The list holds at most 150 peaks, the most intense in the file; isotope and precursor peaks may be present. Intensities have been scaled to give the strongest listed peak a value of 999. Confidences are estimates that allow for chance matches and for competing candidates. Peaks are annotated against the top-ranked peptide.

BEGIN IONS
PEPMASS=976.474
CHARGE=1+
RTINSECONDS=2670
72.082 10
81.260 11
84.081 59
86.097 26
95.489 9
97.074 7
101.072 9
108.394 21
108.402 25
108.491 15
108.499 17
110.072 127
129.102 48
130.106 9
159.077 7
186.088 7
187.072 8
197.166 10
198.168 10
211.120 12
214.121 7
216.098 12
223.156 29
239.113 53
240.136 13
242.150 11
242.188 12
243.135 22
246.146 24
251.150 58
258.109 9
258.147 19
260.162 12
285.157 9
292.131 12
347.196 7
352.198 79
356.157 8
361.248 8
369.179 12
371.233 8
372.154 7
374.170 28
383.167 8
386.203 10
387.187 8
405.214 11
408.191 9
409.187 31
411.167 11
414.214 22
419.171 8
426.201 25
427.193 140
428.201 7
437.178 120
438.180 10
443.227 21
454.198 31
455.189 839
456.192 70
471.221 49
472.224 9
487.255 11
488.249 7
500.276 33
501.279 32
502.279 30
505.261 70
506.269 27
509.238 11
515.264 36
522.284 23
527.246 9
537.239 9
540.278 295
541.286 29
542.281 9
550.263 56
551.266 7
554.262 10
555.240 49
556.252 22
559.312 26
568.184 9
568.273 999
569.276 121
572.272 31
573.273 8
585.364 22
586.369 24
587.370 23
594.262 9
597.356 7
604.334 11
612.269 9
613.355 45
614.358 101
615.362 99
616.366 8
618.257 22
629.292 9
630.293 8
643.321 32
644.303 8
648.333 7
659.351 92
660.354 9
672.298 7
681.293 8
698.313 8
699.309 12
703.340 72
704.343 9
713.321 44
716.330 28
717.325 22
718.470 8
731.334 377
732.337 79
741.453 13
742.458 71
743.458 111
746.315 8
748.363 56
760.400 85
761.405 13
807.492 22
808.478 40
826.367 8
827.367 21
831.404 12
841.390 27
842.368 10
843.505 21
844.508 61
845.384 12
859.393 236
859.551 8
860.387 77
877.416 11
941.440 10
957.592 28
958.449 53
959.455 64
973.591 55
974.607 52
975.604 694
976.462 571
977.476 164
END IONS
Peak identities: 246.146 (y2), 659.351 (y5), 760.400 (y6), 455.189 (b4), 568.273 (b5), 731.334 (b6), 859.393 (b7), 505.261 (y4-NH3), 437.178 (b4-H2O), 550.263 (b5-H2O), 713.321 (b6-H2O), 841.390 (b7-H2O), 842.368 (b7-NH3), 427.193 (a4), 540.278 (a5), 703.340 (a6), 831.404 (a7), 959.455 (p-NH3), 211.120 (internal TH-CO), 223.156 (internal HI-CO), 239.113 (internal TH), 251.150 (internal HI), 292.131 (internal YQ), 352.198 (internal THI), 405.214 (internal IYQ), 414.214 (internal HIY), 515.264 (internal THIY), 72.082 (Imm-V), 86.097 (Imm-L/I), 101.072 (Imm-Q), 110.072 (Imm-H), 428.201 (a4 M+1), 438.180 (b4-H2O M+1), 456.192 (b4 M+1), 541.286 (a5 M+1), 551.266 (b5-H2O M+1), 569.276 (b5 M+1), 660.354 (y5 M+1), 704.343 (a6 M+1), 732.337 (b6 M+1), 761.405 (y6 M+1)
Proposed sequence: SETHIYQV
Confidence: 99%
Alternative assignments: n/a
Modifications: none
Molecular formula: C43H65N11O15
Explained intensity: 54%
Cleavages seen: 6 of 7
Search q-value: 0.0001
Protein match: Cleavage and polyadenylation specificity factor subunit 2 (CPSF2, Q9P2I0)
Probable second peptide in the scan: GEANVTGSQL (1+, m/z 975.47): 187.072 (b2), 258.109 (b3), 260.162 (y2), 372.154 (b4), 471.221 (b5), 572.272 (b6), 604.334 (y6), 629.292 (b7)

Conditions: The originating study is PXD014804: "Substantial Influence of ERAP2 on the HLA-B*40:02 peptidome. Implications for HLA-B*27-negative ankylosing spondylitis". Species of origin: Homo sapiens. Sample details: strain: HMy2.C1R transfected with HLA-B*40:02; material: B lymphoblastoid cells; extract: HLA class I-bound peptides (W6/32 immunoaffinity, acid elution). The analysis was done without digesting the sample with a protease. Acquired on Q Exactive with HCD.